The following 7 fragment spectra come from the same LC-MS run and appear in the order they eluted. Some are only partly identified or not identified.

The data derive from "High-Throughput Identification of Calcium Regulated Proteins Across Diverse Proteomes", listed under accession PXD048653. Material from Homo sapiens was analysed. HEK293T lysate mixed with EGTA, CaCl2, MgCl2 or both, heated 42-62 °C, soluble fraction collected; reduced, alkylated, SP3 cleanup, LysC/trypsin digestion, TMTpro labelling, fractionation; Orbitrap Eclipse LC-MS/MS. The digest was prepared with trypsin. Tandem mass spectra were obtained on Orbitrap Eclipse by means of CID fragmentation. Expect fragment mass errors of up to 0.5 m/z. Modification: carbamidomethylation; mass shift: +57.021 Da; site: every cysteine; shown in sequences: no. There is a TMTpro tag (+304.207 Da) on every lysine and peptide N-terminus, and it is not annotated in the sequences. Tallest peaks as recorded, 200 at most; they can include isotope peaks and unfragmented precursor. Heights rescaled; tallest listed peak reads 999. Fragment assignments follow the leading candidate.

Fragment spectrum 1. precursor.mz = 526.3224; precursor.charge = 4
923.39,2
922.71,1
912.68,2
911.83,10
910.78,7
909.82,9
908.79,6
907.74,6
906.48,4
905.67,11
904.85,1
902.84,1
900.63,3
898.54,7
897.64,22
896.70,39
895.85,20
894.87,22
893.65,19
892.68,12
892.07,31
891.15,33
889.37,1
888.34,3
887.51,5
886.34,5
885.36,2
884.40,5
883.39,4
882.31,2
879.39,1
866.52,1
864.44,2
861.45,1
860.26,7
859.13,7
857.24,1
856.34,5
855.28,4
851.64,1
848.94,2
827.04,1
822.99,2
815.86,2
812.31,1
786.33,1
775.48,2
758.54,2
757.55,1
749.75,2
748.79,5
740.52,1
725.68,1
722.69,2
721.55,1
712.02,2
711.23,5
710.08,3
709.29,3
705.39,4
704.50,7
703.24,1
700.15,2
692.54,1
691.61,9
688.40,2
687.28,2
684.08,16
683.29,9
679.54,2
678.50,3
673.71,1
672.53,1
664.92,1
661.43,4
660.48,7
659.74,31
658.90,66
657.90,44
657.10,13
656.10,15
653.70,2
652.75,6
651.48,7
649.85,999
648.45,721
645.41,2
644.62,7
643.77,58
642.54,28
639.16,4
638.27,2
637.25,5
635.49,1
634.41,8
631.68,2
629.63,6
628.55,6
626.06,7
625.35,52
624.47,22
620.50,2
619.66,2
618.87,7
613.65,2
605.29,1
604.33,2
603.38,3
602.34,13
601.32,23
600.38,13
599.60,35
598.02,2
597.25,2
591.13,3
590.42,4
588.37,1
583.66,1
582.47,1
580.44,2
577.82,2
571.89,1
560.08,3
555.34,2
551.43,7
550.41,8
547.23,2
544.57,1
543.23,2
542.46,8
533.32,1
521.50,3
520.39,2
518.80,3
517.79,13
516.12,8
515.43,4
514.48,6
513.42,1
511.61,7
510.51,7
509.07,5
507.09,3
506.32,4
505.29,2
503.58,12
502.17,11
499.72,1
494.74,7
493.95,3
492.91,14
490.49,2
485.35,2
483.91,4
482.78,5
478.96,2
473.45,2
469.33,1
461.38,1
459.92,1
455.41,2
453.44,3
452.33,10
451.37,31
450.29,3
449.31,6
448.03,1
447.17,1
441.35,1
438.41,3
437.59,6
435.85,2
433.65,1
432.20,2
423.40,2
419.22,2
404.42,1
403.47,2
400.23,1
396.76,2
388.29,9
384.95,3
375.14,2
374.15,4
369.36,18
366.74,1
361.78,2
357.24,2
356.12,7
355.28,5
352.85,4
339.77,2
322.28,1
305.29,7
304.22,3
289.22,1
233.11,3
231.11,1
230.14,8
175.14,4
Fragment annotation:
599.60	b(5)^2
Putative peptide: KCSVNLANKR
Assignment confidence: leaning
Close rivals: n/a

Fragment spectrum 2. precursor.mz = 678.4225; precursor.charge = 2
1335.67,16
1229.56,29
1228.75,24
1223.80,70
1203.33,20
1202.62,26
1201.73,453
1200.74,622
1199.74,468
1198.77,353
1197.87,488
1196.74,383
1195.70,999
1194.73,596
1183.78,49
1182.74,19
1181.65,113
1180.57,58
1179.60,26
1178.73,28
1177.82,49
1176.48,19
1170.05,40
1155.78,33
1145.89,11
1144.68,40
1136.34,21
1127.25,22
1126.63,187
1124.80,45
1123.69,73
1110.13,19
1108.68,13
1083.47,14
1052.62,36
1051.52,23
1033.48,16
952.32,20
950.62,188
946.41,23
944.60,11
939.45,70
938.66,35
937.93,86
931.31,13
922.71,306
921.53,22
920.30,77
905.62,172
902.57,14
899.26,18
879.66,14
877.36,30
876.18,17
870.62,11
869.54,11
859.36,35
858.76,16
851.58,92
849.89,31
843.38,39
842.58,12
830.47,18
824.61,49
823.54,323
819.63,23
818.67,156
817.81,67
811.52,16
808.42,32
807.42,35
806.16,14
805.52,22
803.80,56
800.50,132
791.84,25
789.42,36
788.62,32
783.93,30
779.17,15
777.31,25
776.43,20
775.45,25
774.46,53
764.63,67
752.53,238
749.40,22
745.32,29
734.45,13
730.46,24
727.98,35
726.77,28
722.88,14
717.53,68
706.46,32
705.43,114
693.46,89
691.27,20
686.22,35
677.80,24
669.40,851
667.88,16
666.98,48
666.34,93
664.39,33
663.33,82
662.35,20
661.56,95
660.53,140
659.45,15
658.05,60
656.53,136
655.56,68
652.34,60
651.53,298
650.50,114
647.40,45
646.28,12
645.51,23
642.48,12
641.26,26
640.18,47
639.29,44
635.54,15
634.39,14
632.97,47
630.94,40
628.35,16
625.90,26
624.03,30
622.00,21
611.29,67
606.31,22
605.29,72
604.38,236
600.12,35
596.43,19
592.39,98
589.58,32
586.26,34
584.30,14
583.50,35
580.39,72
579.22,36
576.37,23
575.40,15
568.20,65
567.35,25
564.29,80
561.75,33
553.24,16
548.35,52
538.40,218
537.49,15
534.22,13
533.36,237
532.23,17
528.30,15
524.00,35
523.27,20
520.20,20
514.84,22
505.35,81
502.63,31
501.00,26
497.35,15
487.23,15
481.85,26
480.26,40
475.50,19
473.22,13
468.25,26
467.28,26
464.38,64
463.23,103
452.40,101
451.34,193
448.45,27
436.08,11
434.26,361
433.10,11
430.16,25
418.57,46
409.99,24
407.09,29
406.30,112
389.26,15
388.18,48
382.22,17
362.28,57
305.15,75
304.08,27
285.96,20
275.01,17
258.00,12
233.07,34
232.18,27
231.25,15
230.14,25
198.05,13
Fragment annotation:
451.34	y(1)
538.40	y(2)
651.53	y(3)
752.53	y(4)
823.54	y(5)
922.71	y(6)
434.26	b(1)
533.36	b(2)
604.38	b(3)
705.43	b(4)
818.67	b(5)
905.62	b(6)
805.52	y(5)-H2O
800.50	b(5)-H2O
406.30	a(1)
505.35	a(2)
576.37	a(3)
669.40	prec-H2O^2
534.22	b(2) iso1
605.29	b(3) iso1
652.34	y(3) iso1
706.46	b(4) iso1
819.63	b(5) iso1
824.61	y(5) iso1
Putative peptide: EVATLSK
Assignment confidence: fairly confident
Close rivals: n/a
Modifications: only the fixed ones | From protein: Probable ATP-dependent RNA helicase DHX34 (DHX34, Q14147) | Protein positions: 979-985

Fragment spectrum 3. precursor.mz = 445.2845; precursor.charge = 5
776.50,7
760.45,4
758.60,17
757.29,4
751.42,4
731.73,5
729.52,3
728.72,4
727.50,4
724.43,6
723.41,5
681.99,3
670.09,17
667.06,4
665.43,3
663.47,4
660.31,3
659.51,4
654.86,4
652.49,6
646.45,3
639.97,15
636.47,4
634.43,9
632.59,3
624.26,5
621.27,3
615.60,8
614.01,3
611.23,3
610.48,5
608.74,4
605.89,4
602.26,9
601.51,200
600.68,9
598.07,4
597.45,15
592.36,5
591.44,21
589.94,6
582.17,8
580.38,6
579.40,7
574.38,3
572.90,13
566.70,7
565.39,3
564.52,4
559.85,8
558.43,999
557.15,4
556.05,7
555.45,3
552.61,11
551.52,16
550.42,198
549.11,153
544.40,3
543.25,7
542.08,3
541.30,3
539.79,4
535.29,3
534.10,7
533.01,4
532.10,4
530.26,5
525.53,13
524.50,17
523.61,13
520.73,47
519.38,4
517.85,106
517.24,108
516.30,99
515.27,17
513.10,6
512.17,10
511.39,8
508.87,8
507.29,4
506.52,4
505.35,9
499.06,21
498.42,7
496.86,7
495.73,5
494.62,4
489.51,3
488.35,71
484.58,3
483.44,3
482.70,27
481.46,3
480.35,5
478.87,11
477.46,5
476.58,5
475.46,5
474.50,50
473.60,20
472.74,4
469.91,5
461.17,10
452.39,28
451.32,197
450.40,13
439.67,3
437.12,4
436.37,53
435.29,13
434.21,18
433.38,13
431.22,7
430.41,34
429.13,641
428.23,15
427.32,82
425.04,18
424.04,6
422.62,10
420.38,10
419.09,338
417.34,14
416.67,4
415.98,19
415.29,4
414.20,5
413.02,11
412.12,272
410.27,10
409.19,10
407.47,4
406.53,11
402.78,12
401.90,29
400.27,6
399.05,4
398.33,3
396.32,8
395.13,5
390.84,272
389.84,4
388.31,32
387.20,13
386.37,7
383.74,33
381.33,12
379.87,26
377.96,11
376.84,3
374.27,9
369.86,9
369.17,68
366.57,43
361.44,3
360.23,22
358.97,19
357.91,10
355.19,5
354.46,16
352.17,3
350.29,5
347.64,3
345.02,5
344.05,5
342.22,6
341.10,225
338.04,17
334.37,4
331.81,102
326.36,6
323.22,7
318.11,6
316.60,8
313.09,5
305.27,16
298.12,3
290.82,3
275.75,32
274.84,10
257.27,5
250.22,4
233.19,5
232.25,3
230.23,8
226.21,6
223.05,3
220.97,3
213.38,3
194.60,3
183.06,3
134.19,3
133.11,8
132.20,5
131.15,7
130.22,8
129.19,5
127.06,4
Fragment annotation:
451.32	y(1)
550.42	y(2)
275.75	y(2)^2
601.51	y(8)^2
369.17	b(1)^2
558.43	b(9)^3
452.39	y(1) iso1
551.52	y(2) iso1
Putative peptide: KFHGDRIPIVK
Assignment confidence: fairly confident
Close rivals: n/a
Modifications: only the fixed ones | From protein: Beta-1,3-glucosyltransferase (B3GLCT, Q6Y288) | Protein positions: 278-288

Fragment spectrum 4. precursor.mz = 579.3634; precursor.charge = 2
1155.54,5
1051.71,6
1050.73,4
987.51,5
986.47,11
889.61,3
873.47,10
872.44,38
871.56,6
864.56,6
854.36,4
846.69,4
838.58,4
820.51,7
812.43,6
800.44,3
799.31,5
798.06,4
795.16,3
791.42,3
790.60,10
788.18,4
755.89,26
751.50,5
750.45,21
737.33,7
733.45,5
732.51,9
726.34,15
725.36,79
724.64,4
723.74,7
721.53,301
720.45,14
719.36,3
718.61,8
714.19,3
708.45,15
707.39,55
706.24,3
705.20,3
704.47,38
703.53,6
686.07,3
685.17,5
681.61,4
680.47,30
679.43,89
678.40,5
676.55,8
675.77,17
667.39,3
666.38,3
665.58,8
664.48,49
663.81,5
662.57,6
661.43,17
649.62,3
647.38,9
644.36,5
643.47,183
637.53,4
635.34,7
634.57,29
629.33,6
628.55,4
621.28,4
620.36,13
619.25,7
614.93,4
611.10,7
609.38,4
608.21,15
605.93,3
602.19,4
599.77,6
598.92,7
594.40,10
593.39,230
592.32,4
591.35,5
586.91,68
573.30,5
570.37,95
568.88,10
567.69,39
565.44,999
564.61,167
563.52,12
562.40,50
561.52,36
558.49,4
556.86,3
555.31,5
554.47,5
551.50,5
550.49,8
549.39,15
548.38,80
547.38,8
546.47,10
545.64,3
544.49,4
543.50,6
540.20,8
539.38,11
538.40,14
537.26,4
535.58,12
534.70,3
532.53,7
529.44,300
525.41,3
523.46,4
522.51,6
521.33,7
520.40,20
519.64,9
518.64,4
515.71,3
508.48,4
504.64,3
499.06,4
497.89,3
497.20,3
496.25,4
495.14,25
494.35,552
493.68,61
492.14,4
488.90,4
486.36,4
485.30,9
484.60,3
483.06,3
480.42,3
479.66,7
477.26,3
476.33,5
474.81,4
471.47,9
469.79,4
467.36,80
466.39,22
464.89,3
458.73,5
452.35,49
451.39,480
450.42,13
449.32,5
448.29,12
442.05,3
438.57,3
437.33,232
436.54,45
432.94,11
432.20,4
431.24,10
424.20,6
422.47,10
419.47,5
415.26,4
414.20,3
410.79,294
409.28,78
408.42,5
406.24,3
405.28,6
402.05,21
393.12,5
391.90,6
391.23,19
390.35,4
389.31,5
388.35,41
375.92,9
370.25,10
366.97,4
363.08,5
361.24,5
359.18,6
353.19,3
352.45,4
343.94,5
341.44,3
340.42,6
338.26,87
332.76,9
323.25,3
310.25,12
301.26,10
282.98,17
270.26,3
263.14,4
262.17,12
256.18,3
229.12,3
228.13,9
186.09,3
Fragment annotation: none
Putative peptide: not identified

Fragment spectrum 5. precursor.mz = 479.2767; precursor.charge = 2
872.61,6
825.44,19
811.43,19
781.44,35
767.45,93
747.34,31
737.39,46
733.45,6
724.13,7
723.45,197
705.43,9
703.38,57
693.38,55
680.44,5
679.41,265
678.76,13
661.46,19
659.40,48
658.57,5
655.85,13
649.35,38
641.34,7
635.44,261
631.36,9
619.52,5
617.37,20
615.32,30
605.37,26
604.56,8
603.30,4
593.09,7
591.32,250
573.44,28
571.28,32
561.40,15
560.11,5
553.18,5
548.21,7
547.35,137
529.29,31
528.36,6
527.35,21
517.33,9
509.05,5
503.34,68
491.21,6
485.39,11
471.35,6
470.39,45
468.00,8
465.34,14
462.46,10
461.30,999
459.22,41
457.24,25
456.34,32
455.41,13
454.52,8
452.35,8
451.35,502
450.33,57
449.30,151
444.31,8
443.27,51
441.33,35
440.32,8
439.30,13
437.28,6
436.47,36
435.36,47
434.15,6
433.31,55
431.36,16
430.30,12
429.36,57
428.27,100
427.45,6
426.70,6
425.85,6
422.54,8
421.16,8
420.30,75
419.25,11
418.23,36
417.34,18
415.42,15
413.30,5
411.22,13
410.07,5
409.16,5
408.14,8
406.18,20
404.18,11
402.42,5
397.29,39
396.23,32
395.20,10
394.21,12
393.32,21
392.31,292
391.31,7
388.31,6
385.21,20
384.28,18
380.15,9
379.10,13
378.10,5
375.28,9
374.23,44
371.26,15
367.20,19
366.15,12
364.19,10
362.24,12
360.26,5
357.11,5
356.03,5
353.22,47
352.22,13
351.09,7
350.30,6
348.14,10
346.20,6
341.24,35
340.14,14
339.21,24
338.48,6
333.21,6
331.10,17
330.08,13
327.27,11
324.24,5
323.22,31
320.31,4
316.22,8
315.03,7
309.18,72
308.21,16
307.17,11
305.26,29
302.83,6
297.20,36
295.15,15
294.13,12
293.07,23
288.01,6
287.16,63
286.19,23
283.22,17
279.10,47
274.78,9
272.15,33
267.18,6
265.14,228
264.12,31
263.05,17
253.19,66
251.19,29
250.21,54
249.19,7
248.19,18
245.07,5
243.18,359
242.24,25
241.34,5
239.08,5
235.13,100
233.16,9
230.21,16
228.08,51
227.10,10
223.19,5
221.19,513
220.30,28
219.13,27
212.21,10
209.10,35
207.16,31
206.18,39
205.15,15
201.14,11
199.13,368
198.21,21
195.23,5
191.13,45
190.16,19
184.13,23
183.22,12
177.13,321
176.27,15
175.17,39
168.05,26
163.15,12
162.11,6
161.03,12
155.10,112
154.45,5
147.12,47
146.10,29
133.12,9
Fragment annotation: none
Putative peptide: no peptide assigned

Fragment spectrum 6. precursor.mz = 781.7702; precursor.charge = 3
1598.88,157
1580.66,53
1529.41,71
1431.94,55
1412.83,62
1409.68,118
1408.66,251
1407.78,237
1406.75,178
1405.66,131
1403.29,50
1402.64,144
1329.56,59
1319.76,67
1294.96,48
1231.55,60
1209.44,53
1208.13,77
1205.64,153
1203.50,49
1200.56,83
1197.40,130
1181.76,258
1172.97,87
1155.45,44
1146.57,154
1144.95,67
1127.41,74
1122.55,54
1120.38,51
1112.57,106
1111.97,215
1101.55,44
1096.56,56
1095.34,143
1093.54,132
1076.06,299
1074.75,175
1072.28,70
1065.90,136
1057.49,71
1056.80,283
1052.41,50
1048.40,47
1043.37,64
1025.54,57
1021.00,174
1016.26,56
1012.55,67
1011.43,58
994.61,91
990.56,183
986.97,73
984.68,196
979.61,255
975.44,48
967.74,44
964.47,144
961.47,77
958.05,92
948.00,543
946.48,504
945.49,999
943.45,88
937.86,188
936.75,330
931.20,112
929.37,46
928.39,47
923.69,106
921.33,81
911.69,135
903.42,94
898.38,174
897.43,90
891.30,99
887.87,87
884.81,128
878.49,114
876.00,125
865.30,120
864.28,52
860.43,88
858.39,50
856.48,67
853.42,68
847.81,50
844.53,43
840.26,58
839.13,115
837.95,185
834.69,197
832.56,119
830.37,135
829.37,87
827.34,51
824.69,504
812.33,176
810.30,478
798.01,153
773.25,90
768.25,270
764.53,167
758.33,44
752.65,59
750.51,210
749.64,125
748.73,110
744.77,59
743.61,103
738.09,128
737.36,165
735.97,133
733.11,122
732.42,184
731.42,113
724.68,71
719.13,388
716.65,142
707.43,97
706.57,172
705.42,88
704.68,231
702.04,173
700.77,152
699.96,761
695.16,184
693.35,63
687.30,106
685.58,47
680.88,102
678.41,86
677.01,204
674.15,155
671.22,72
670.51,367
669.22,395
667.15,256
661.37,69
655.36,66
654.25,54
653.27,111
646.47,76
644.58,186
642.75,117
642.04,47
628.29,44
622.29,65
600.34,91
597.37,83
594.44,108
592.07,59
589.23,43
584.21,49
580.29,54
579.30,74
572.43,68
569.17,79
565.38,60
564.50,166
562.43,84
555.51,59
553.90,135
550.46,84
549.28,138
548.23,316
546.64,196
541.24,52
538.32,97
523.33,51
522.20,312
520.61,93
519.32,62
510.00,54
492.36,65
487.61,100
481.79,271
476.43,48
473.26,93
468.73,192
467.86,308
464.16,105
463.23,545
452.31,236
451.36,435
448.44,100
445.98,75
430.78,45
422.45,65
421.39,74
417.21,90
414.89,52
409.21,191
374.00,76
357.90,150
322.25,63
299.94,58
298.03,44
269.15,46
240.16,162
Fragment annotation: none
Putative peptide: no confident match

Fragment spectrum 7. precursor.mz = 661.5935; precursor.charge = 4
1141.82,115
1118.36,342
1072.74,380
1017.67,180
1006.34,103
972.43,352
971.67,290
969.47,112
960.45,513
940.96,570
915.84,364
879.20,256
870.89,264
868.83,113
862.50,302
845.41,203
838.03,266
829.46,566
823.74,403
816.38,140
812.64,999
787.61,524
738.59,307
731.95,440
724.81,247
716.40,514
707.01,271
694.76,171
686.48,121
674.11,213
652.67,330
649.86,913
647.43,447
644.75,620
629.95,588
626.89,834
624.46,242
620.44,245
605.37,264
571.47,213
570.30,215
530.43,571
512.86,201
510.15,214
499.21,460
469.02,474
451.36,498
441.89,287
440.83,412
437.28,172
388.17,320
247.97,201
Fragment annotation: none
Putative peptide: no confident match